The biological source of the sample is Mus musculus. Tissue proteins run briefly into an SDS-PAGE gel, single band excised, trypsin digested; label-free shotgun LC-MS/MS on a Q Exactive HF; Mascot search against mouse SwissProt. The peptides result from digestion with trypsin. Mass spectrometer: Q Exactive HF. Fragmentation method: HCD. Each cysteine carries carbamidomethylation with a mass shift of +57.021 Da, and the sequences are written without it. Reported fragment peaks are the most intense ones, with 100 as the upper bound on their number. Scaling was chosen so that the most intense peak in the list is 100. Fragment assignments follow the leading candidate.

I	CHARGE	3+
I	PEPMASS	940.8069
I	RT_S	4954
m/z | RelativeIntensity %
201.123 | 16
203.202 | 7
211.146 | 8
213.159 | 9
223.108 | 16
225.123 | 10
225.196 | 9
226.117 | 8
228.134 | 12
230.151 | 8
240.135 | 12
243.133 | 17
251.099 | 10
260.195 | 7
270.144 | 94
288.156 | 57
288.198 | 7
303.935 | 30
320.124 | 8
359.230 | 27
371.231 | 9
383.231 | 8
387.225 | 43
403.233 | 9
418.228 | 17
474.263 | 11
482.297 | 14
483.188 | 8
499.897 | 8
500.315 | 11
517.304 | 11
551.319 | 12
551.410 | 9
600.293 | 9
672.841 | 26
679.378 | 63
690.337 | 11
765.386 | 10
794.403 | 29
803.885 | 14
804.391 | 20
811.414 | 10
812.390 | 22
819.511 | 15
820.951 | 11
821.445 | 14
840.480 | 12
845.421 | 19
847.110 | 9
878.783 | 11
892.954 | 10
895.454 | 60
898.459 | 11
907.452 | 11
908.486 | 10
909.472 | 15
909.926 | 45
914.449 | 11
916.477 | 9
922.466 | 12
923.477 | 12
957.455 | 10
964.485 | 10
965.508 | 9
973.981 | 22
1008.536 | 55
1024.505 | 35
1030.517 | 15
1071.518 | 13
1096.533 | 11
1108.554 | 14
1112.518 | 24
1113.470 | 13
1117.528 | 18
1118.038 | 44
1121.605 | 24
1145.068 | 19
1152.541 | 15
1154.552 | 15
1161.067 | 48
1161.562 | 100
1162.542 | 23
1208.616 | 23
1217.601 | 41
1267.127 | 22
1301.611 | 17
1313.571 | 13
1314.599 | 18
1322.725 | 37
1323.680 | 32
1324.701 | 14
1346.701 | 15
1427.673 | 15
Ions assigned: 403.233 y3; 679.378 y5; 794.403 y6; 895.454 y7; 1008.536 y8; 1121.605 y9; 803.885 y14(2+); 909.926 y16(2+); 973.981 y17(2+); 1024.505 y18(2+); 1117.528 y19(2+); 1161.067 y20(2+); 1217.601 y21(2+); 1267.127 y22(2+); 288.156 b3; 387.225 b4; 500.315 b5; 1071.518 b20(2+); 1108.554 y19-H2O(2+); 1152.541 y20-NH3(2+); 1208.616 y21-H2O(2+); 270.144 b3-H2O; 482.297 b5-H2O; 672.841 b12-NH3(2+); 359.230 a4; 201.123 internal LS; 213.159 internal VL; 230.151 internal TK; 371.231 internal GSII; 804.391 y14(2+) M+1; 1118.038 y19(2+) M+1; 1161.562 y20(2+) M+1
Top hit: TSVVLSWTKPDFDGGSIITDYLVER, carrying a sodium ion in place of a proton (+21.982 Da) at an undetermined site (highly likely, 90%)